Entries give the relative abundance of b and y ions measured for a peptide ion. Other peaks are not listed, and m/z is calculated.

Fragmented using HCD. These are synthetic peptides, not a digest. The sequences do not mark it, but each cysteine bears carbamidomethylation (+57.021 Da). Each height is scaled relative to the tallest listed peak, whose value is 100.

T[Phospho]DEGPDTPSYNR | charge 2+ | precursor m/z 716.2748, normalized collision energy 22
175.119 3 y1
289.162 8 y2
297.048 6 b2
426.091 14 b3
452.225 4 y3
475.222 12 y8(2+)
483.112 4 b4
503.733 33 y9(2+)
539.257 5 y4
568.254 27 y10(2+)
625.768 3 y11(2+)
636.310 100 y5
737.358 23 y6
796.240 12 b7
852.385 4 y7
949.437 40 y8
1006.459 81 y9
1135.501 6 y10
1250.528 5 y11

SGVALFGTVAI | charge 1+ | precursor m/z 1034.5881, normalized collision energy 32
203.139 7 y2
244.129 41 b3
302.207 5 y3
315.166 100 b4
428.250 98 b5
575.319 48 b6
607.345 9 y6
632.340 11 b7
733.388 25 b8
832.456 9 b9
903.493 9 b10

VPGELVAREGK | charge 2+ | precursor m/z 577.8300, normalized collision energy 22
147.113 2 y1
197.128 5 b2
204.134 8 y2
383.193 7 b4
479.769 9 y9(2+)
489.278 1 y4
496.277 7 b5
504.777 1 b10(2+)
528.296 100 y10(2+)
560.315 11 y5
595.345 3 b6
659.383 9 y6
666.382 1 b7
772.468 9 y7
822.483 2 b8
951.526 8 b9
958.532 15 y9
1055.584 3 y10

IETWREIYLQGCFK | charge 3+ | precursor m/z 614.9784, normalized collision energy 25
147.113 3 y1
243.134 29 b2
294.181 3 y2
320.150 2 y5(2+)
344.182 2 b3
376.692 4 y6(2+)
408.206 4 b6(2+)
454.212 1 y3
458.223 2 y7(2+)
464.748 4 b7(2+)
511.233 18 y4
546.280 5 b8(2+)
602.822 2 b9(2+)
639.292 23 y5
657.337 3 y10(2+)
686.362 3 b5
750.377 10 y11(2+)
752.376 17 y6
800.901 100 y12(2+)
815.405 9 b6
865.422 41 y13(2+)
915.439 12 y7
928.489 12 b7
1091.552 11 b8
1204.636 2 b9

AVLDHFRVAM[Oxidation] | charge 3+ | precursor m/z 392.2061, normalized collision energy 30
166.053 24 y1
171.113 25 b2
237.090 12 y2
336.159 3 y3
388.697 100 y6(2+)
420.230 17 b7(2+)
446.211 42 y7(2+)
469.764 3 b8(2+)
492.260 16 y4
502.753 61 y8(2+)
552.287 19 y9(2+)
639.328 54 y5
776.387 17 y6
839.452 5 b7
891.414 17 y7

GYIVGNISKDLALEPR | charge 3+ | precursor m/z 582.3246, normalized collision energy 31
175.119 11 y1
221.092 42 b2
257.653 1 y4(2+)
272.172 74 y2
334.176 34 b3
401.214 16 y3
433.245 4 b4
471.274 5 y8(2+)
514.298 37 y4
514.790 9 y9(2+)
524.277 2 b10(2+)
571.332 9 y10(2+)
585.336 47 y5
628.354 14 y11(2+)
656.865 85 y12(2+)
698.420 20 y6
706.399 100 y13(2+)
717.393 3 b7
762.941 43 y14(2+)
813.446 28 y7
844.473 3 y15(2+)
941.541 14 y8
1028.573 32 y9
1047.547 13 b10
1141.658 5 y10
1160.631 1 b11
1231.668 1 b12
1312.722 3 y12

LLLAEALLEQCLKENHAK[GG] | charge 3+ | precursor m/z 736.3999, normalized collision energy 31
227.175 74 b2
261.156 11 y1
332.193 14 y2
340.259 18 b3
411.297 5 b4
469.252 5 y3
477.262 9 y7(2+)
540.339 3 b5
583.295 5 y4
611.376 8 b6
621.306 6 y9(2+)
685.828 22 y10(2+)
712.337 8 y5
742.370 35 y11(2+)
798.912 32 y12(2+)
834.430 47 y13(2+)
840.432 9 y6
898.952 56 y14(2+)
934.470 92 y15(2+)
953.516 5 y7
991.012 100 y16(2+)
1047.554 8 y17(2+)
1113.547 8 y8
1241.606 7 y9
1370.648 7 y10
1483.732 5 y11